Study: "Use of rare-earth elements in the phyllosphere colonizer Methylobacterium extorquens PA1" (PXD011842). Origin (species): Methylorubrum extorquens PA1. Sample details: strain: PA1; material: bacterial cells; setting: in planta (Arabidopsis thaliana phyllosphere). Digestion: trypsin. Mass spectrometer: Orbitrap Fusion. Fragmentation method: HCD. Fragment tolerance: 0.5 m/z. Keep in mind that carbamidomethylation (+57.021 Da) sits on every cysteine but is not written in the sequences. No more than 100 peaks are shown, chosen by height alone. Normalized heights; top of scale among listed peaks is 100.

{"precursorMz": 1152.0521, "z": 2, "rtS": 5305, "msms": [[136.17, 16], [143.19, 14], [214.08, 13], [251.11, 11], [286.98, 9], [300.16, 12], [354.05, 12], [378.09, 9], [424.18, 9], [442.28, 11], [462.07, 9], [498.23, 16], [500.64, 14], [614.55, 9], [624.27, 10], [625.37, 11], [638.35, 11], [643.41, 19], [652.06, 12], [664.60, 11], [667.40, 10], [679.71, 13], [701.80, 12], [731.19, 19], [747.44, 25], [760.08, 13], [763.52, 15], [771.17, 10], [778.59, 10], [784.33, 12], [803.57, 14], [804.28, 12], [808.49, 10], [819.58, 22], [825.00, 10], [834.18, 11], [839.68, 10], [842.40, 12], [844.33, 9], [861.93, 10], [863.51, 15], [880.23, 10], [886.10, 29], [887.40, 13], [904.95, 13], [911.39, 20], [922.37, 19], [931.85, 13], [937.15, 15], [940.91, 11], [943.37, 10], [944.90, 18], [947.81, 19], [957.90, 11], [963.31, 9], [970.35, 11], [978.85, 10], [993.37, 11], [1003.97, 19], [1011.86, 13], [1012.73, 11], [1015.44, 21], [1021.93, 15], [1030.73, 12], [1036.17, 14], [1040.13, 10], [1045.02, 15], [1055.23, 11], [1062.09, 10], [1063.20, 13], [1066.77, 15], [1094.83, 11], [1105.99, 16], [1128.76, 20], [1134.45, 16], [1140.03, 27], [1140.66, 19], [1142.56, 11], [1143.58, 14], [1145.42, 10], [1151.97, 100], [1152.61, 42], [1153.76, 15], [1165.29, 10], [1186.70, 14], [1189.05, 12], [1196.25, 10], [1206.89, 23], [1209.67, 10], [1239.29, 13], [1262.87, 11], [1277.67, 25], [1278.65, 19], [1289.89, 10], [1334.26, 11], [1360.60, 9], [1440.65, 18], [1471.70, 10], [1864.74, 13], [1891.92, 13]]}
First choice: LPVENFYYAQEDAVFEAAAR [90%]
Molecular formula: C106H151N25O33
Mass error: -0.4 ppm
Neutral mass: 2302.090 Da
Stretches of unproven order: L1-E4, N5-Y7, A9-A13, F15-R20
Assignments: y12 = 1277.67 | y12 M+1 = 1278.65 | y13 = 1440.65 | immonium Y = 136.17 | b7 = 863.51 | y7 = 763.52 | y16 = 1864.74 | y6 = 664.60